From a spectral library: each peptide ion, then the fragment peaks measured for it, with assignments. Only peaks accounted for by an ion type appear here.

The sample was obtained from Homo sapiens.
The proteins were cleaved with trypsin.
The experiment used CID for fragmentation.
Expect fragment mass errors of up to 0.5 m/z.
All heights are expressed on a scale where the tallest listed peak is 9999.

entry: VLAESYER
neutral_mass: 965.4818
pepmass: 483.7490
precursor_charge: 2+
mzs: [175.14,185.19,213.19,284.16,377.67,413.28,434.33,467.22,474.69,554.32,555.22,683.33,684.30,754.39,755.36,764.39,867.48,868.41]
intensities: [204,1830,2180,545,256,543,330,673,1708,1201,224,1712,308,9999,1918,319,393,136]
ann: ["y1","a2","b2","b3","y6^2","b4","y7^2","y3","precursor-18^2","y4","y4 isotope","y5","y5 isotope","y6","y6 isotope","a7","y7","y7 isotope"]
Conf.: 99%